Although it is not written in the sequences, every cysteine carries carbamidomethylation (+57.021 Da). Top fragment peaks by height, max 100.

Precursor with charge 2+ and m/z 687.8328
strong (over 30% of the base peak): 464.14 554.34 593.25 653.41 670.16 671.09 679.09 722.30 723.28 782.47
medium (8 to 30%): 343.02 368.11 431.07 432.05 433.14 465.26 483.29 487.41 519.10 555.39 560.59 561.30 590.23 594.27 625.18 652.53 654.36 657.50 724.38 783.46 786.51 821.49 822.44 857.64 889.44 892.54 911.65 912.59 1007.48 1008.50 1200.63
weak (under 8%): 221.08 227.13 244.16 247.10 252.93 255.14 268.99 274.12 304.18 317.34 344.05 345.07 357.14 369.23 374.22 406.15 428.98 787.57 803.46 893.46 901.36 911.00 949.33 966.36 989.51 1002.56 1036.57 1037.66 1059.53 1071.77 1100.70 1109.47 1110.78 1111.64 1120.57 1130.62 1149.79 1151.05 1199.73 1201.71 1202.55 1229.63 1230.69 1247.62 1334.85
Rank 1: [+27.9949]-IILDAVEECER, very likely
PTMs: formylation on the N-terminus
Formula: C57H95N15O22S
Theoretical neutral mass: 1373.6497 Da
Precursor error: +1.0 ppm
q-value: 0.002
Precursor neutral mass: 1373.651 Da
Order not fixed by the main ion series: I1-I2
Annotation: b6 (653.41); y5 (722.30); prec-H2O(2+) (679.09); y4 (593.25); b7 (782.47); b5 (554.34); y3 (464.14); y5 M+1 (723.28); b6 M+1 (654.36); y8 (1007.48); y6 (821.49); y7 (892.54); b7 M+1 (783.46); y8 M+1 (1008.50); b4 (483.29); y4 M+1 (594.27); y6 M+1 (822.44); b10 (1200.63); b5 M+1 (555.39); y2 (304.18); y6-H2O (803.46); b2 (255.14); y8-H2O (989.51); y9 (1120.57); b10 M+1 (1201.71); a2 (227.13)

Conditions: Source organism: Populus tremula x Populus alba. Experimental condition: strain: INRA 717-1B4; material: leaf; extract: chitin bead affinity pull-down, SDS-PAGE gel slice in-gel tryptic digest. Peptides were generated by digestion with trypsin. Tandem mass spectra were obtained on LTQ Orbitrap Velos. Fragments were measured at unit resolution, so match them within 0.5 m/z.